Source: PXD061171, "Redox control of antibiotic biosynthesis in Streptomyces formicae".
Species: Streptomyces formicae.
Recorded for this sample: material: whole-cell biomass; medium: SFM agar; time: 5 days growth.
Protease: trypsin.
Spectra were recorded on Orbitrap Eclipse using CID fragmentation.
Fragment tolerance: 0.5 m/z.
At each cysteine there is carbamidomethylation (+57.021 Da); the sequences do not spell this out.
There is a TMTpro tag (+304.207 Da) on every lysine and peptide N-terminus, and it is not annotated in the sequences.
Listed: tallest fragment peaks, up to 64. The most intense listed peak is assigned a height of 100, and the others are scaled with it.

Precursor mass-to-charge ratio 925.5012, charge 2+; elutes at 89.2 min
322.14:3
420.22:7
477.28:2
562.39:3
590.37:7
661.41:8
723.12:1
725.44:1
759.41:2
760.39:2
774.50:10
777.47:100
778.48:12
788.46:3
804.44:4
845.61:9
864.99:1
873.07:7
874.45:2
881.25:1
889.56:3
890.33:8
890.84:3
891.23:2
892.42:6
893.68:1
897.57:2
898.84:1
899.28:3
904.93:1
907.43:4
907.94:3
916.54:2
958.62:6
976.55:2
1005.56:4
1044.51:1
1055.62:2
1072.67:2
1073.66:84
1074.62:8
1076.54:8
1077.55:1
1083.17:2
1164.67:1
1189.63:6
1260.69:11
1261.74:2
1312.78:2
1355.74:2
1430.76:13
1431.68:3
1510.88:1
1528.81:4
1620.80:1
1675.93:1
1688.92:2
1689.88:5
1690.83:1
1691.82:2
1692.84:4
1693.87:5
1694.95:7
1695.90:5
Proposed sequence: DGIALALDPAASEFR (99%)
Molecular formula: C76[13C]7H133N19[15N]2O26
Theoretical neutral mass: 1848.9906 Da
Intensity explained: 78%
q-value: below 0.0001
Protein match: Enolase (eno, A0A291QCA6)
Protein's organism: Streptomyces formicae
Measured neutral mass: 1848.988 Da
Order not shown by the fragments: P9-A11, S12-E13
Ion assignments: 322.14 = y2 +FR, 777.47 = y7, 892.42 = y8 +D, 1005.56 = y9 +L, 1076.54 = y10 +A, 1189.63 = y11 +L, 1260.69 = y12 +A, 1430.76 = y14 +GI, 420.22 = b1 +D, 477.28 = b2 +G, 590.37 = b3 +I, 661.41 = b4 +A, 774.50 = b5 +L, 845.61 = b6 +A, 958.62 = b7 +L, 1073.66 = b8 +D, 1312.78 = b11 +PAA, 1528.81 = b13 +SE, 1675.93 = b14 +F, 759.41 = y7-H2O, 760.39 = y7-NH3, 874.45 = y8-H2O, 1055.62 = b8-H2O, 1510.88 = b13-H2O, 562.39 = a3, 778.48 = y7 isotope, 1074.62 = b8 isotope, 1077.55 = y10 isotope, 1261.74 = y12 isotope, 1431.68 = y14 isotope